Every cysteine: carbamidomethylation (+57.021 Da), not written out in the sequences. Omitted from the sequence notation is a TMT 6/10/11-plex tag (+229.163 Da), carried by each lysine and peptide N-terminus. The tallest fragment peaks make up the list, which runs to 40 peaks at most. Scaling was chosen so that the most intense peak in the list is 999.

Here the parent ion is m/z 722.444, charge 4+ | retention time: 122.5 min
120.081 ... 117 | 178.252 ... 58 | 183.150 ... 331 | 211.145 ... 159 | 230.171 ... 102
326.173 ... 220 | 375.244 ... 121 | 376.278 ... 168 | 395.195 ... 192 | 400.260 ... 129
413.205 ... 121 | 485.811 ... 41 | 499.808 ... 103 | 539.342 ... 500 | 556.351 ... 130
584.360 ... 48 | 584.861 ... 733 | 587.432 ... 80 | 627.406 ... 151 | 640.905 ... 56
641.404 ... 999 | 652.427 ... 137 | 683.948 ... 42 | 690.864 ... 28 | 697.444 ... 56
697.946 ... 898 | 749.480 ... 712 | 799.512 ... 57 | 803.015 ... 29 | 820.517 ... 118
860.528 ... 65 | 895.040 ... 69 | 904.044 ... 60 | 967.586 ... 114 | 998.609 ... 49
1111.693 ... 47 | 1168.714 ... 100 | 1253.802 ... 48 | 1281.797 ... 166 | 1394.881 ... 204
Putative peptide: KPDQAIGIIPIDSIFAPIYK
Chance of being right: 99%
Next best: nothing close
Mods: only the fixed ones | Theoretical neutral mass: 2885.7239 Da | Matched intensity: 92% | Bonds covered: 16 of 19 | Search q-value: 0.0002 | Protein: DNA-directed RNA polymerase subunit alpha (rpoA, B8G1Z4) | Protein positions: 156-175 | Organism: Desulfitobacterium hafniense | Observed mass: 2885.747 Da | Residues the ladder does not order: P2-D3, Q4-A5, P10-I11
Annotated peaks: 120.081 -> F immonium; 183.150 -> IP-CO internal; 211.145 -> IP internal; 230.171 -> tag ion; 326.173 -> PID internal; 375.244 -> y4++; 376.278 -> y1; 400.260 -> b3++; 413.205 -> PIDS internal; 499.808 -> b5++; 539.342 -> y2; 556.351 -> b6++; 584.360 -> y8++; 584.861 -> b7++; 587.432 -> b1; 641.404 -> b8++; 652.427 -> y3; 697.946 -> b9++; 749.480 -> y4; 799.512 -> b3; 803.015 -> b11++; 820.517 -> y5; 860.528 -> b12++; 895.040 -> b13-H2O++; 904.044 -> b13++; 967.586 -> y6; 998.609 -> b5; 1111.693 -> b6; 1168.714 -> b7; 1253.802 -> a8; 1281.797 -> b8; 1394.881 -> b9

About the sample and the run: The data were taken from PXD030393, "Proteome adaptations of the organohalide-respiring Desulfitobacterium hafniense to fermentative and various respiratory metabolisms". The sample comes from Desulfitobacterium hafniense DCB-2. Sample conditions: strain: DCB-2; material: cells; extract: OFF-Gel peptide fraction; fraction: 07. Digestion protease: trypsin. These are HCD spectra acquired on Orbitrap Fusion Lumos.